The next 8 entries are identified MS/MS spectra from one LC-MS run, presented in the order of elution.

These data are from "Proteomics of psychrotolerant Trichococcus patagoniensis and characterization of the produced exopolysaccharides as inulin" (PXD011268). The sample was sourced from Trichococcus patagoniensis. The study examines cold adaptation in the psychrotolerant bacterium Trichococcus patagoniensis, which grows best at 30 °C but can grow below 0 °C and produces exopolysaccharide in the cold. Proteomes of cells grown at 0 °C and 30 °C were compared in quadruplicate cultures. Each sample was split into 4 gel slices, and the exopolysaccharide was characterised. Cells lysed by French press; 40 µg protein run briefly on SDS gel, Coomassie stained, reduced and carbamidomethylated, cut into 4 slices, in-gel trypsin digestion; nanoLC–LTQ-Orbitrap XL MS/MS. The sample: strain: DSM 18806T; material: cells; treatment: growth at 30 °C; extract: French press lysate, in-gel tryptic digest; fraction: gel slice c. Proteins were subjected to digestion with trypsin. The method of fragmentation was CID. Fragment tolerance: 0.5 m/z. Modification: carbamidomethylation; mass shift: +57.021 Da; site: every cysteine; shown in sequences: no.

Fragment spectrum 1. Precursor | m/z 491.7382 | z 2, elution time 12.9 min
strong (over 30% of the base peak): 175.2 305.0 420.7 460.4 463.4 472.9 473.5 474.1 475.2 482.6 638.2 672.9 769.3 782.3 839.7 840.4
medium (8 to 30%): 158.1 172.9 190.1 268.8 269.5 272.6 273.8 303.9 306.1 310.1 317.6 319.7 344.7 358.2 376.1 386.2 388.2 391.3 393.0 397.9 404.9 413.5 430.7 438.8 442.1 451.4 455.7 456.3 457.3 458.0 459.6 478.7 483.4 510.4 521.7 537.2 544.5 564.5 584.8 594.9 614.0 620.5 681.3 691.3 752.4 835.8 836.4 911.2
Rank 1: AAAMQAEYK 0.99
Matched peaks: y2 = 310.1, y5 2+ = 319.7, y7 2+ = 420.7, y8 2+ or b5-NH3 = 456.3, precursor-H2O 2+ = 482.6, y4 = 510.4, y5 = 638.2, y6 = 769.3, b8 = 836.4, y7 = 840.4

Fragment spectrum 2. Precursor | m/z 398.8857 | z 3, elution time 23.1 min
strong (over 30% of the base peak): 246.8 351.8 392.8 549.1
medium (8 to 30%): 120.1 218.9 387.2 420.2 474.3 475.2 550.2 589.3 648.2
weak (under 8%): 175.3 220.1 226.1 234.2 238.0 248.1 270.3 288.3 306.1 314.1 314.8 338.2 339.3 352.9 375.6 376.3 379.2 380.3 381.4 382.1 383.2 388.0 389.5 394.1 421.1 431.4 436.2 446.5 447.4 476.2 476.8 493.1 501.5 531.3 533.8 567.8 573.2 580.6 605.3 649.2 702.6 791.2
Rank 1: QNLHPMSVLR 0.99
Matched peaks: b4 2+ = 246.8, y2 = 288.3, b3-H2O = 338.2, y6 2+ = 351.8, y3 = 387.2, y3 M+1 = 388.0, precursor-H2O 3+ = 392.8, y7 2+ = 420.2, y4 = 474.3, b4-H2O = 475.2, y8 2+ = 476.8, b4 = 493.1, y9 2+ = 533.8

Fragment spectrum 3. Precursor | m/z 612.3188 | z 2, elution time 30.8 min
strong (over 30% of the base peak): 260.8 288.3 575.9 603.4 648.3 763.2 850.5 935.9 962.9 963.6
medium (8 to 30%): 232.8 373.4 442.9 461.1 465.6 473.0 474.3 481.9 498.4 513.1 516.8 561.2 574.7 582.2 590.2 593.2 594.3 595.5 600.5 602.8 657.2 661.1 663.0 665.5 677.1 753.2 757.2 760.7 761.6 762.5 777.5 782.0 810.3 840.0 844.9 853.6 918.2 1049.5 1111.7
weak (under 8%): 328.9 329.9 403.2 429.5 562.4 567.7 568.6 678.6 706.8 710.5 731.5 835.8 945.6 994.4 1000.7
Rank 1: LFLSDSSADIR 0.99
Matched peaks: b2 = 260.8, y2 = 288.3, y3 = 403.2, b4 = 461.1, y4 = 474.3, y5 = 561.2, y5 M+1 = 562.4, precursor-H2O 2+ = 603.4, y6 = 648.3, y7 = 763.2, y8 = 850.5, y9-H2O = 945.6, y9 = 963.6, b10 = 1049.5

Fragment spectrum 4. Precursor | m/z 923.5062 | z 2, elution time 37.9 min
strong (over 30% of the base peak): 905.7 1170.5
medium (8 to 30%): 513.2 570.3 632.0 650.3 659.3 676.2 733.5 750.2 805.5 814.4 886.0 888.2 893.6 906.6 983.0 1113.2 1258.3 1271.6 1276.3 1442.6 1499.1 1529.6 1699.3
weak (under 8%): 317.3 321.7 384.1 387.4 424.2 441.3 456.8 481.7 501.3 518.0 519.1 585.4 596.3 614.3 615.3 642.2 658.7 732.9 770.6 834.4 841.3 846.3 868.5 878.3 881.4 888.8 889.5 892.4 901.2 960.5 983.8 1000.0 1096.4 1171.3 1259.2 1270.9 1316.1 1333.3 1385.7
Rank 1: AFQGGNTPLNIYGPVGIK 0.90
Matched peaks: y3 = 317.3, y5 = 513.2, y6 = 570.3, b7-NH3 = 659.3, b7 = 676.2, y7 = 733.5, y15 2+ = 750.2, y16-H2O 2+ = 805.5, y16 2+ = 814.4, y8 = 846.3, b9-H2O = 868.5, y17 2+ = 888.2, y9 = 960.5, b11-NH3 = 1096.4, b11 = 1113.2, y11 = 1170.5, y11 M+1 = 1171.3, b12-H2O = 1258.3, b12-H2O M+1 = 1259.2, y12 = 1271.6, b12 = 1276.3, y13 = 1385.7, y14 = 1442.6, b15 = 1529.6

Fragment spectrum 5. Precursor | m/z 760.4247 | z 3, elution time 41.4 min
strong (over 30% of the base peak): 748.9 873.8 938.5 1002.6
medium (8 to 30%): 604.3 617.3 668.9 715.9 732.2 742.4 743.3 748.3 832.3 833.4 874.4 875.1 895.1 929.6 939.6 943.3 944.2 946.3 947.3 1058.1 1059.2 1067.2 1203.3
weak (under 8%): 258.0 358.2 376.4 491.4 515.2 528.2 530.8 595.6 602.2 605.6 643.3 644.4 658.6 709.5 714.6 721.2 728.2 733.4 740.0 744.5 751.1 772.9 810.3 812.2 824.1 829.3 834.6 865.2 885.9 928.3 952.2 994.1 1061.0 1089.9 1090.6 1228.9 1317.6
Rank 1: QFKETTDVTGLILTKLDGTAK 0.99
Matched peaks: b2-H2O = 258.0, y6 = 604.3, b5-NH3 = 617.3, y19 3+ = 668.9, y7 = 732.2, y7 M+1 = 733.4, y15 2+ = 772.9, b7-H2O = 832.3, y8 = 833.4, y8 M+1 = 834.6, y17 2+ = 873.8, b16 2+ = 895.1, y9-H2O = 928.3, y18 2+ = 938.5, b17-H2O 2+ = 943.3, y9 = 946.3, y9 M+1 = 947.3, y19 2+ = 1002.6, b20-H2O 2+ = 1058.1, b20 2+ or y20-H2O 2+ = 1067.2

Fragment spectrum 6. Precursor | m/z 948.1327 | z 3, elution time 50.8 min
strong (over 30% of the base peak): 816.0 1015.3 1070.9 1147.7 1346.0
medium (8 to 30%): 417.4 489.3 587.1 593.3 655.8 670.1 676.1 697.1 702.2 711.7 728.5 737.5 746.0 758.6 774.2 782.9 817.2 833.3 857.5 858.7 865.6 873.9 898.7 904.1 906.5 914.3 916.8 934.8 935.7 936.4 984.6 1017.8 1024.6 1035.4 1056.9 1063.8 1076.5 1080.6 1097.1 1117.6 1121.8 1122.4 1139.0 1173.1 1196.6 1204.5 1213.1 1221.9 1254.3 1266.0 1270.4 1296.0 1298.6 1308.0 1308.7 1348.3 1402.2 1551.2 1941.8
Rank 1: MYATDQENVLWAEYLNQATALNGVK 0.90
Matched peaks: y4 = 417.4, b12 2+ = 711.7, y14-H2O 2+ = 737.5, b15 2+ = 914.3, y10 = 1015.3, b17 2+ or b9-NH3 = 1035.4, b18 2+ = 1070.9, b19 2+ = 1121.8, b20-H2O 2+ or b10-H2O = 1147.7, b16 = 1941.8

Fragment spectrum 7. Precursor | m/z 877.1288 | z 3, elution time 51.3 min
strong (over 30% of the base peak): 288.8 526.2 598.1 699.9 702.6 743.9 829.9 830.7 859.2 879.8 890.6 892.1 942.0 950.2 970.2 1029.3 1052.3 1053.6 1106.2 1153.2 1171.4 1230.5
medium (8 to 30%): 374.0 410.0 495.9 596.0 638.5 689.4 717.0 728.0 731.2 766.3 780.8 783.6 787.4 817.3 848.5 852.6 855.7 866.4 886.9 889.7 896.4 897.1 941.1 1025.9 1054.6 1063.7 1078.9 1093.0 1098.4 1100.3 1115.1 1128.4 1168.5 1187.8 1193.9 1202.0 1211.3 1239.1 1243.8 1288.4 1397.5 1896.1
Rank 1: ILFLDEPAAGM(ox)NPQETAELTALIR 0.90
Matched peaks: b3 = 374.0, b6 = 731.2, y16 2+ = 866.4, y18-H2O 2+ = 941.1, y18 2+ = 950.2, b19 2+ = 1029.3, b21-H2O 2+ = 1106.2, b21 2+ = 1115.1, y21 2+ = 1128.4, b22 2+ = 1171.4, y22 2+ = 1202.0, b12 = 1288.4

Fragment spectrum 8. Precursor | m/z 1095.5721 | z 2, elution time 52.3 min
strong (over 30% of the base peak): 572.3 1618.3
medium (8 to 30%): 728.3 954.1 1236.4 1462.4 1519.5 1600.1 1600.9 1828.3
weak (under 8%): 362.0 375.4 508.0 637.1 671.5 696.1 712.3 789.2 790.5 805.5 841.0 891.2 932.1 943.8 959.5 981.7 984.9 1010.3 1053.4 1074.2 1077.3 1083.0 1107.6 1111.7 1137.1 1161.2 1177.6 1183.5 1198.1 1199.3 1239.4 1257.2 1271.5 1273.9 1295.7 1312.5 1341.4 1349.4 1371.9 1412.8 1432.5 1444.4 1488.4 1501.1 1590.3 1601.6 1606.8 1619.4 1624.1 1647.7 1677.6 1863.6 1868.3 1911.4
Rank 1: NLVSVAQEIEDTYGVPITNK 0.99
Matched peaks: y3 = 362.0, y5 = 572.3, y7 = 728.3, b8 = 841.0, y8 = 891.2, b9 = 954.1, y18 2+ = 981.7, y11 = 1236.4, a12 = 1271.5, y12 = 1349.4, b13-H2O = 1444.4, b13 = 1462.4, b14 = 1519.5, b15-NH3 = 1601.6, y15 = 1677.6, y17 = 1863.6